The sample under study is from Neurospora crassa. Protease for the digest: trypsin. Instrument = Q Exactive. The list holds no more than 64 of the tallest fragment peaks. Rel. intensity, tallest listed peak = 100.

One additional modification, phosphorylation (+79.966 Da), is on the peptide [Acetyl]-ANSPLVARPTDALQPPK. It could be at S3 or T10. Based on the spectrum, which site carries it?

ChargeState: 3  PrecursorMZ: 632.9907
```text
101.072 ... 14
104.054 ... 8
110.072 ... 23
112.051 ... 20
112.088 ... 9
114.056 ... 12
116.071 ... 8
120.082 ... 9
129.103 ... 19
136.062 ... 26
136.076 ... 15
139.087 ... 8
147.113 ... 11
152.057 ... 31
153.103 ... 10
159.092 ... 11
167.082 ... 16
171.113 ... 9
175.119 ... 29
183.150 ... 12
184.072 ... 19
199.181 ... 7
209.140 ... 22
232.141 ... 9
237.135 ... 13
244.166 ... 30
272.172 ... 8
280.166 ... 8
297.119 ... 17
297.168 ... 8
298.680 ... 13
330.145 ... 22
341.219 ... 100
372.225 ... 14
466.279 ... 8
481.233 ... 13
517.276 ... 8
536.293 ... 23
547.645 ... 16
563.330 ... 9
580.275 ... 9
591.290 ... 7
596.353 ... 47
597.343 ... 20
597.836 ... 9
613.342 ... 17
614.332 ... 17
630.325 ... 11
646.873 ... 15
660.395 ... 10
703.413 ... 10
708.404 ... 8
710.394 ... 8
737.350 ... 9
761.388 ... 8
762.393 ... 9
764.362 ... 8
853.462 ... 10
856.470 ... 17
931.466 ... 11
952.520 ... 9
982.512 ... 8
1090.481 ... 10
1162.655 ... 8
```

Putting the modification on S3 matches y12++ at 646.873 and y13++ at 703.413; putting it on T10 does not. The site is S3, and the peptide is written [Acetyl]-ANS[Phospho]PLVARPTDALQPPK.

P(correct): 0.99
Ions assigned:
341.22,y3
244.17,y2
129.10,y1-H2O
297.12,b3-H3PO4
646.87,y12++
101.07,immonium Q
114.06,b1
147.11,y1
703.41,y13++
171.11,y3++
112.09,immonium R-NH3